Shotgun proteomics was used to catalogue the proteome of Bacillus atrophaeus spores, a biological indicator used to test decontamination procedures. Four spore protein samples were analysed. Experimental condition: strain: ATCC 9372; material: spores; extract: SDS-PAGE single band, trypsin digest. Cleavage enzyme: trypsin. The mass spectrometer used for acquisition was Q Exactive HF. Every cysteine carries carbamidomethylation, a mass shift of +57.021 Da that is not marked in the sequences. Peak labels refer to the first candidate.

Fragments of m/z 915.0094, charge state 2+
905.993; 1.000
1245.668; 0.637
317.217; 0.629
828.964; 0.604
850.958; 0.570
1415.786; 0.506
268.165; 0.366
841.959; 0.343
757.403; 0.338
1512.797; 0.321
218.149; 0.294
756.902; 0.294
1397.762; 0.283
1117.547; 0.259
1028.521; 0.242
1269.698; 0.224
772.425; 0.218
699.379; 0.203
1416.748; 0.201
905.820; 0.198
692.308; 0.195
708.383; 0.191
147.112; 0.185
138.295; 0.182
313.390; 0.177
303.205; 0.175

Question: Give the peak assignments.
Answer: 147.112 [y1], 218.149 [y2], 268.165 [b3-H2O], 317.217 [y3], 699.379 [b13(2+)], 708.383 [y13(2+)], 756.902 [b14(2+)], 757.403 [b14(2+)+i], 772.425 [y14(2+)], 828.964 [y15(2+)], 841.959 [b16(2+)], 905.993 [precursor-H2O(2+)], 1245.668 [y11], 1397.762 [b13], 1415.786 [y13], 1512.797 [b14]

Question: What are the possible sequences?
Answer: ATLQGLSELKRAEDVAK
Assignment confidence: almost certain

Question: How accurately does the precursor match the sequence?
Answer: With a calculated m/z of 915.0100, the error comes to -0.6 ppm.

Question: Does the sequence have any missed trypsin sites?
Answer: Yes: after K10 and R11 (2 in all).

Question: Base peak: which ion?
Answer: Peak at m/z 905.993, assigned precursor-H2O(2+): the whole peptide after loss of water.

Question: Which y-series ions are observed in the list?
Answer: y1, y2, y3, y11, y13, y14 and y15.